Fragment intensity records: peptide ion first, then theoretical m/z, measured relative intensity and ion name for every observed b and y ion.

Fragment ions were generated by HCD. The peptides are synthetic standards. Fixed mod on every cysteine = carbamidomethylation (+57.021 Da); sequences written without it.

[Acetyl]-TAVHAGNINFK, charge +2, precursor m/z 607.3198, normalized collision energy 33
147.113	36	y1
215.103	16	b2
294.181	42	y2
314.171	13	b3
408.224	24	y3
450.738	100	y8²⁺
451.230	82	b4
500.272	8	y9²⁺
521.308	5	y4
522.267	23	b5
535.791	5	y10²⁺
579.289	9	b6
635.351	5	y5
692.373	50	y6
693.331	41	b7
763.410	78	y7
806.416	25	b8
900.469	71	y8
920.458	26	b9

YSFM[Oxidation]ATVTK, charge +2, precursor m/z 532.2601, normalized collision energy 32
147.113	31	y1
248.160	52	y2
251.103	66	b2
333.678	4	y6²⁺
347.229	23	y3
398.171	6	b3
407.212	66	y7²⁺
448.277	31	y4
450.728	9	y8²⁺
519.314	83	y5
545.206	5	b4
616.244	2	b5
666.349	80	y6
717.291	2	b6
813.417	91	y7
900.450	100	y8

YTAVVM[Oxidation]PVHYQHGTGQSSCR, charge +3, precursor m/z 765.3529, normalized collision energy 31
175.119	3	y1
265.118	15	b2
336.155	14	b3
435.224	10	b4
495.215	6	y9²⁺
509.214	2	y4
534.292	2	b5
559.244	2	y10²⁺
640.775	7	y11²⁺
694.294	9	y6
709.305	34	y12²⁺
758.839	3	y13²⁺
795.341	6	y7
807.366	100	y14²⁺
852.363	22	y8
880.883	39	y15²⁺
930.417	44	y16²⁺
979.952	16	y17²⁺
980.455	12	b18²⁺
989.422	19	y9
1015.470	35	y18²⁺
1065.994	9	y19²⁺
1117.480	12	y10
1280.544	14	y11
1417.603	8	y12
1613.724	7	y14

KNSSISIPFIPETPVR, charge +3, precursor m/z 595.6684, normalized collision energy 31
175.119	3	y1
186.124	1	y3²⁺
349.695	35	y6²⁺
371.240	4	y3
406.237	3	y7²⁺
414.235	8	b8²⁺
472.288	13	y4
487.769	1	b9²⁺
528.298	4	y9²⁺
530.293	3	b5
601.330	6	y5
617.325	6	b6
698.383	100	y6
730.409	30	b7
811.467	6	y7
958.536	6	y8
974.531	21	b9
1055.588	5	y9
1087.615	3	b10

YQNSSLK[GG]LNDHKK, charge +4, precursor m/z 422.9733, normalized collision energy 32
147.113	53	y1
206.637	36	y3²⁺
275.208	52	y2
292.129	100	b2
321.172	12	y5²⁺
377.714	39	y6²⁺
406.172	29	b3
412.267	65	y3
493.204	13	b4
498.783	88	y7²⁺
527.294	40	y4
555.325	42	y8²⁺
598.841	29	y9²⁺
641.337	98	y5
642.357	81	y10²⁺
754.421	84	y6
996.559	13	y7

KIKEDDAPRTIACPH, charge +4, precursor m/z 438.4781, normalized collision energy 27
156.077	28	y1
242.186	8	b2
242.602	2	y4²⁺
250.166	2	b4²⁺
253.130	30	y2
307.679	10	b5²⁺
317.832	7	y8³⁺
351.861	2	b9³⁺
365.193	9	b6²⁺
370.281	1	b3
385.544	2	b10³⁺
400.711	4	b7²⁺
413.160	6	y3
427.719	6	y7²⁺
446.917	5	b12³⁺
476.245	100	y8²⁺
484.197	13	y4
499.324	1	b4
503.909	26	y13³⁺
511.764	40	y9²⁺
541.603	54	y14³⁺
569.277	30	y10²⁺
577.812	1	b10²⁺
614.351	1	b5
626.791	8	y11²⁺
634.354	2	b11²⁺
669.872	8	b12²⁺
691.312	17	y12²⁺
698.329	1	y6
729.378	1	b6
749.888	3	b13²⁺
755.359	5	y13²⁺

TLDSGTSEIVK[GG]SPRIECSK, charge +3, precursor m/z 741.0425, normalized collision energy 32
147.113	26	y1
215.139	55	b2
234.145	6	y2
330.166	40	b3
394.175	11	y3
488.748	13	y8²⁺
609.817	26	y9²⁺
659.351	41	y10²⁺
715.893	38	y11²⁺
780.414	24	y12²⁺
823.930	61	y13²⁺
874.454	23	y14²⁺
889.456	50	y7
902.965	41	y15²⁺
946.481	62	y16²⁺
976.488	81	y8
1003.994	100	y17²⁺
1218.626	59	y9
1317.694	47	y10
1430.778	12	y11

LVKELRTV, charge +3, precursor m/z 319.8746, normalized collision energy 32
118.086	2	y1
213.160	1	b2
219.134	3	y2
373.232	18	y6²⁺
375.235	10	y3
422.766	1	y7²⁺
470.297	3	b4
488.319	41	y4
617.362	100	y5
745.457	24	y6

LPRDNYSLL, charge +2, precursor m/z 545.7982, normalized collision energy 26
132.102	23	y1
245.186	31	y2
332.218	2	y3
367.245	1	b3
380.193	5	b6²⁺
423.709	24	b7²⁺
480.251	11	b8²⁺
482.272	1	b4
489.256	3	y8²⁺
596.315	5	b5
759.378	22	b6
846.410	100	b7
880.452	2	y7
959.495	50	b8
977.505	7	y8

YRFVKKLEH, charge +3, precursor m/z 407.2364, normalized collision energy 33
156.077	100	y1
263.653	4	y4²⁺
285.119	18	y2
320.172	31	b2
327.700	2	y5²⁺
377.235	1	y6²⁺
398.203	22	y3
411.753	3	b6²⁺
467.240	33	b3
468.295	4	b7²⁺
526.298	22	y4
532.816	3	b8²⁺
566.309	23	b4
654.393	6	y5
694.404	23	b5
822.498	2	b6

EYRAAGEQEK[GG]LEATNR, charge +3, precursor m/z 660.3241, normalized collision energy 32
175.119	7	y1
289.162	5	y2
389.180	1	b7²⁺
390.210	15	y3
449.214	5	b3
453.209	2	b8²⁺
461.247	44	y4
473.259	9	y7²⁺
517.731	2	b9²⁺
520.251	3	b4
590.289	97	y5
591.289	29	b5
638.799	8	b10²⁺
648.310	11	b6
695.341	2	b11²⁺
703.373	100	y6
759.863	1	b12²⁺
777.353	40	b7
795.381	2	b13²⁺
843.930	2	y14²⁺
905.411	26	b8
925.461	1	y15²⁺
945.511	19	y7
1034.454	36	b9
1074.554	10	y8
1202.612	2	y9
1276.592	2	b10